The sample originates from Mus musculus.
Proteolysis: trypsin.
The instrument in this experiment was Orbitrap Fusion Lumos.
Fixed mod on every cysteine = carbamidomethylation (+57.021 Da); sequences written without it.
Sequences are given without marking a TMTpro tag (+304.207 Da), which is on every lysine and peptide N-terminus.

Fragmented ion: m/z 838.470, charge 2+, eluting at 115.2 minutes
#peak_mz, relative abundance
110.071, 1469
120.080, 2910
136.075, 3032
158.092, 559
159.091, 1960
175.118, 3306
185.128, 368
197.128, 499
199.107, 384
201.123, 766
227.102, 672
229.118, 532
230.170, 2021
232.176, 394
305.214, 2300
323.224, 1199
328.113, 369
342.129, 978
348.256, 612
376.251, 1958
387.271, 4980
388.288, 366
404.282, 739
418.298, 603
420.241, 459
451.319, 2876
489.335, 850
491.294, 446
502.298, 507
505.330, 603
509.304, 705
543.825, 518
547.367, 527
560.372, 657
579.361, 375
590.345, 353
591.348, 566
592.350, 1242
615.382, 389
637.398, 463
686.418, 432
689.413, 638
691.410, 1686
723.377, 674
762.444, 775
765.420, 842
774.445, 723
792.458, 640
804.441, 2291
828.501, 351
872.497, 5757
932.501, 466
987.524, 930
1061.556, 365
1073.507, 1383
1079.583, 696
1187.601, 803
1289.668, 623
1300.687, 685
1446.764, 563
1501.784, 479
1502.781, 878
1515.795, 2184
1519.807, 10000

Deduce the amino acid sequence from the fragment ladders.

The 2+ precursor at m/z 838.470 corresponds to a neutral mass of 1674.925 Da.

Start at 19.018 (water plus a proton) and follow the y series from the C-terminus:
y1 175.118: +156.100 = R
y3 387.271: +212.153 = tentatively L/I + V, order unknown
y4 502.298: +115.027 = D
y5 615.382: +113.084 = L/I
y6 686.418: +71.036 = A
y7 872.497: +186.079 = W
y8 987.524: +115.027 = D
y10 1187.601: +200.077 = tentatively A + E, order unknown
y11 1300.687: +113.086 = L/I
Subtract the last y ion from the whole peptide (MH+): 375.25 = A with the terminal +304.21

b series | from N-terminus | start H+ (1.007):
b1 376.251: +375.244 = A with the terminal +304.21
b2 489.335: +113.084 = L/I
b3 560.372: +71.037 = A
b4 689.413: +129.041 = E
b5 804.441: +115.028 = D
b7 1061.556: +257.115 = tentatively A + W, or E + Q, order unknown
b9 1289.668: +228.112 = tentatively D + L/I, or E + V, or M + P, order unknown
Gap between the last b ion and the whole peptide (MH+, less water): 368.25 = an unresolved gap

Putting the steps together: ALAEDWALD<gap 212.153>R. This is not a full sequence. I and L are not distinguished.

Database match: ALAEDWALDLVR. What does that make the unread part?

LV accounts for the 212.153 gap (calc. 212.152).
Total: 1674.927 Da calculated, 1674.925 Da from the precursor.

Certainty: near certain, 99%
Annotated peaks:
| m/z | ion |
|---|---|
| 175.118 | y_1 |
| 387.271 | y_3 |
| 502.298 | y_4 |
| 615.382 | y_5 |
| 686.418 | y_6 |
| 872.497 | y_7 |
| 987.524 | y_8 |
| 1187.601 | y_10 |
| 1300.687 | y_11 |
| 376.251 | b_1 |
| 489.335 | b_2 |
| 560.372 | b_3 |
| 689.413 | b_4 |
| 804.441 | b_5 |
| 1061.556 | b_7 |
| 1289.668 | b_9 |
| 158.092 | y_1-NH3 |
| 348.256 | a_1 |
| 159.091 | imm W |
| 305.214 | cleaved tag |